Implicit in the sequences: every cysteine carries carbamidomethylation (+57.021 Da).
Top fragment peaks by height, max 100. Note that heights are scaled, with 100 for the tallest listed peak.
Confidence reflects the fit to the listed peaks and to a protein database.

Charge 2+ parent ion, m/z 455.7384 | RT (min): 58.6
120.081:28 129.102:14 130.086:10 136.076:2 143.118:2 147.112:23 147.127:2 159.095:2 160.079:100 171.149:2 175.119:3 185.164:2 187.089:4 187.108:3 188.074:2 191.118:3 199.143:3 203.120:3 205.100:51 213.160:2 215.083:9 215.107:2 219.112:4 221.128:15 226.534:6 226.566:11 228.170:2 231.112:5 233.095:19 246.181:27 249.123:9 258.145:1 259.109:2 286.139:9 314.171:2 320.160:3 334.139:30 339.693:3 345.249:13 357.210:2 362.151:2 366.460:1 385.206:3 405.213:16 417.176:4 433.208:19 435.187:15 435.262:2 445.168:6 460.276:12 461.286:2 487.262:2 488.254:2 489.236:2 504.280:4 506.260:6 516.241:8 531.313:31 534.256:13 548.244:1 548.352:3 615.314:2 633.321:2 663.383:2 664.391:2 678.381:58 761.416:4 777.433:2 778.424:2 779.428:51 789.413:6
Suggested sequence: MTFADVVK, 99%
PTMs: none; Monoisotopic mass: 909.4630 Da; Precursor mass error: -0.8 ppm; From protein: Tyrosine--tRNA ligase (tyrS, H9UEM8); Location: 133-140; Residues the ladder does not order: none
Interpreted peaks: 120.081 = immonium F, 129.102 = y1-H2O, 130.086 = y1-NH3, 147.112 = y1, 171.149 = internal-VV-CO, 191.118 = internal-FA-CO, 199.143 = internal-VV, 205.100 = a2, 215.083 = b2-H2O, 219.112 = internal-FA, 221.128 = internal-TF-CO, 228.170 = y2-H2O, 231.112 = internal-TF-H2O, 233.095 = b2, 246.181 = y2, 249.123 = internal-TF, 286.139 = internal-ADV, 314.171 = internal-DVV, 320.160 = internal-TFA, 334.139 = internal-FAD, 339.693 = y6²⁺, 345.249 = y3, 362.151 = b3-H2O, 385.206 = internal-ADVV, 433.208 = internal-FADV, 435.187 = internal-TFAD, 460.276 = y4, 531.313 = y5, 678.381 = y6, 761.416 = y7-H2O, 779.428 = y7

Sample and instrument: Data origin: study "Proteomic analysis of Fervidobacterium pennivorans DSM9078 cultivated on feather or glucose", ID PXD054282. Organism of origin: Fervidobacterium pennivorans DSM 9078. Experimental condition: strain: DSM 9078; genome: CP003260. Protein cleavage by trypsin. The mass spectrometer was Orbitrap Exploris 480.